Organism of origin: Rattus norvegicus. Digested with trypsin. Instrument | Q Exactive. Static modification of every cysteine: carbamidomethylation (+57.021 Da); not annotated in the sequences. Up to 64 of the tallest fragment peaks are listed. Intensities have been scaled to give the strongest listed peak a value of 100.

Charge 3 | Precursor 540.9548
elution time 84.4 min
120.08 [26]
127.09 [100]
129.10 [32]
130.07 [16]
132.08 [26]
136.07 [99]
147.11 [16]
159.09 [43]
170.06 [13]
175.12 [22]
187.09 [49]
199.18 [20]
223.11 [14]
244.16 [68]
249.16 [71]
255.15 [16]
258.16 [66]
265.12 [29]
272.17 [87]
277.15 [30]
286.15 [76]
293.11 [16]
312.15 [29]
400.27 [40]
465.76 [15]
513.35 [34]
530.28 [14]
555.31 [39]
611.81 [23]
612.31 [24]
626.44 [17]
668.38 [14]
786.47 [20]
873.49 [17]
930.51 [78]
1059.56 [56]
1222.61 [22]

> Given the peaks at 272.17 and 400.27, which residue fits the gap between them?
For a gap of 128.10, the match is lysine (K), with residue mass 128.09.

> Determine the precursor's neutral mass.
A neutral mass of 1619.843 Da follows from (m/z − 1.00728) × 3.

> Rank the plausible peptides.
VWLYEGSCLLKPR
Estimated confidence: confident, 99%

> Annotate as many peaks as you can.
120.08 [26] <n/a>
127.09 [100] <n/a>
129.10 [32] <n/a>
130.07 [16] <n/a>
132.08 [26] <n/a>
136.07 [99] <immonium Y>
147.11 [16] <n/a>
159.09 [43] <immonium W>
170.06 [13] <n/a>
175.12 [22] <y1>
187.09 [49] <n/a>
199.18 [20] <n/a>
223.11 [14] <n/a>
244.16 [68] <n/a>
249.16 [71] <internal LY-CO>
255.15 [16] <y2-NH3>
258.16 [66] <a2>
265.12 [29] <internal YE-CO>
272.17 [87] <y2>
277.15 [30] <internal LY>
286.15 [76] <b2>
293.11 [16] <internal YE>
312.15 [29] <n/a>
400.27 [40] <y3>
465.76 [15] <y8(2+)>
513.35 [34] <y4>
530.28 [14] <y9(2+)>
555.31 [39] <n/a>
611.81 [23] <y10(2+)>
612.31 [24] <y10(2+) iso1>
626.44 [17] <y5>
668.38 [14] <n/a>
786.47 [20] <y6>
873.49 [17] <y7>
930.51 [78] <y8>
1059.56 [56] <y9>
1222.61 [22] <y10>

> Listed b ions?
b2.

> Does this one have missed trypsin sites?
Missed sites: 0.

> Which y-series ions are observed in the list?
y1, y2, y3, y4, y5, y6, y7, y8, y9 and y10.

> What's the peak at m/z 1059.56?
Ion y9 is the peak at m/z 1059.56: the last 9 residues (EGSCLLKPR), charge 1+.